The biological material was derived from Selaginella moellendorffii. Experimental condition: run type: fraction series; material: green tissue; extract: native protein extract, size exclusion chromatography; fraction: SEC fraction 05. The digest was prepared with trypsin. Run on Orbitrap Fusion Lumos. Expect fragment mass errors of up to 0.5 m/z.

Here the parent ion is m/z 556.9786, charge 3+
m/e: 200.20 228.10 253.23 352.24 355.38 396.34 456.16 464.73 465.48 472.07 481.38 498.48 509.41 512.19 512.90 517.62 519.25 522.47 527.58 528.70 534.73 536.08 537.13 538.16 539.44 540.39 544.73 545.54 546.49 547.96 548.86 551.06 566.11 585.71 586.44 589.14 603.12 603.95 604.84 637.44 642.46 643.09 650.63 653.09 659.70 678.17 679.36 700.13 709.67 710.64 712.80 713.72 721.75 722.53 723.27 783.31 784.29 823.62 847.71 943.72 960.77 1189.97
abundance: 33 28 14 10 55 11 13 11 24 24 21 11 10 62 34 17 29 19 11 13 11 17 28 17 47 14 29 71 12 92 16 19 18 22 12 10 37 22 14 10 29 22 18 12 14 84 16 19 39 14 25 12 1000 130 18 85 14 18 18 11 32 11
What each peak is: 465.48 -> y4 | 709.67 -> y6 | 355.38 -> y6^2 | 642.46 -> y11^2 | 678.17 -> y12^2 | 721.75 -> y13^2 | 519.25 -> y14^3 | 960.77 -> b9 | 603.12 -> b11^2 | 712.80 -> y13-H2O^2 | 472.07 -> b9-H2O^2 | 200.20 -> a2 | 710.64 -> y6 isotope
Likeliest peptide: NLSALHPLNPFLVPH [0.99]
PTMs: none
Chemical formula: C79H121N21O19
Error: -0.5 ppm
Matched intensity: 55%
Bonds covered: 6 of 14
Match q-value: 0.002
Specificity: one end was not made by the enzyme
Order taken from the database: L5-N9, P10-F11, L12-H15